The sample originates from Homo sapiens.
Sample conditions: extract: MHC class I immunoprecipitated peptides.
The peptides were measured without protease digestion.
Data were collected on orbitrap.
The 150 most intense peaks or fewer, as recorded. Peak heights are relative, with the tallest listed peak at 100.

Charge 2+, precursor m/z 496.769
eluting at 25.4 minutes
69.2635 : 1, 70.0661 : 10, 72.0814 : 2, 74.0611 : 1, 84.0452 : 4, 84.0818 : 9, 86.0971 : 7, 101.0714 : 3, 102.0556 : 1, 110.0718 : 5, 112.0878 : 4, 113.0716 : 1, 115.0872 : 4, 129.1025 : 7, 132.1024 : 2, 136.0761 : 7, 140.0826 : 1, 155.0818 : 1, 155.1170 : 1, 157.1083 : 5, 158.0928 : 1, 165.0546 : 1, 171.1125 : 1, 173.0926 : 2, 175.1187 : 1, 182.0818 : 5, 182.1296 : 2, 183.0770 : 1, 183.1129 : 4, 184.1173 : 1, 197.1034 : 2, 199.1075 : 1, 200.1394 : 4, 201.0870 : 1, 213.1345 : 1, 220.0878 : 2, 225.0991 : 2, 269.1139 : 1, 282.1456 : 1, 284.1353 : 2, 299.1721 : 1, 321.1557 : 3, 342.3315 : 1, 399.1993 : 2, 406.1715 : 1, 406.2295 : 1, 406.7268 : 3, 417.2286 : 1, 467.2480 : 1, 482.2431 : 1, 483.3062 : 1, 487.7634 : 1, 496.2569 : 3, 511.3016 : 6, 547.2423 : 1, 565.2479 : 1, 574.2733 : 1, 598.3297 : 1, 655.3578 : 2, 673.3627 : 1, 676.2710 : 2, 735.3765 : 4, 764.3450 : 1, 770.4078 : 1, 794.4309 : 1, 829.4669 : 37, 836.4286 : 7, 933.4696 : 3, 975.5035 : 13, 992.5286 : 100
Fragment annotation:
182.0818  y1 +Y
482.2431  y4 +SGR
735.3765  y7 +GPV
836.4286  y8 +T
511.3016  b5
598.3297  b6 +S
655.3578  b7 +G
406.2295  b8(2+) +R
321.1557  y2-NH3
794.4309  b8-NH3
483.3062  a5
487.7634  precursor-H2O(2+)
992.5286  precursor
70.0661  immonium P
72.0814  immonium V
74.0611  immonium T
112.0878  immonium R-NH3
136.0761  immonium Y
Suggested sequence: RTGPVSGRY [high, 99%]
Calculated monoisotopic mass: 991.5199 Da | Share of listed intensity explained: 50% | Protein match: Probable E3 ubiquitin-protein ligase DTX2 (DTX2, Q86UW9) | Neutral mass: 991.523 Da | Residues whose order the peaks leave open: G3-V5